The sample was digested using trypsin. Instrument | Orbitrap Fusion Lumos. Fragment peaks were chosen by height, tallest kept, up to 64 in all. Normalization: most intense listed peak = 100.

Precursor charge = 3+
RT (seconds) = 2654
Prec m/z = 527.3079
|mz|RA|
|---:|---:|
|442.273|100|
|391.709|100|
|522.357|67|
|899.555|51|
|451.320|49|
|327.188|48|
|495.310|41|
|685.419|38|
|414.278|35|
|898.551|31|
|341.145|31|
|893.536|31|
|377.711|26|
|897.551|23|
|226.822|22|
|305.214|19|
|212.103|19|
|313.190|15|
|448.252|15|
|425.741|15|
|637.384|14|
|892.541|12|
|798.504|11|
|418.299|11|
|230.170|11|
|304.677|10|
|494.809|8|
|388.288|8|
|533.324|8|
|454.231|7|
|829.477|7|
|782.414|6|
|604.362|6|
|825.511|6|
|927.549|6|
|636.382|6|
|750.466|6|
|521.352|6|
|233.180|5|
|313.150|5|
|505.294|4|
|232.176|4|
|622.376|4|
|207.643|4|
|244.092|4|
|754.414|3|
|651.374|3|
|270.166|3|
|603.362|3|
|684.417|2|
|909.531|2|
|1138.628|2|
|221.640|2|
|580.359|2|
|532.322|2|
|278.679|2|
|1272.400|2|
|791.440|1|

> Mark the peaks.
212.10 internal PN | 221.64 b1++ | 244.09 internal NE | 270.17 b2++ | 305.21 cleaved tag | 327.19 b3++ | 341.15 internal PNE | 391.71 b4++ | 414.28 a1+ | 442.27 b1+ | 448.25 b5++ | 451.32 y1+ | 454.23 internal PNEL | 522.36 y2+ | 685.42 y3+ | 754.41 a4+ | 782.41 b4+ | 798.50 y4+ | 909.53 y5-H2O+ | 927.55 y5+

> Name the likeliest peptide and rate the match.
1. (+304.21)-HPNELYAK(+304.21), probability 99%

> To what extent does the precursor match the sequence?
The error is +0.2 ppm relative to the theoretical m/z of 527.3078.

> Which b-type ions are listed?
b1, b2, b3, b4 and b5.

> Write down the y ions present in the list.
y1, y2, y3, y4 and y5.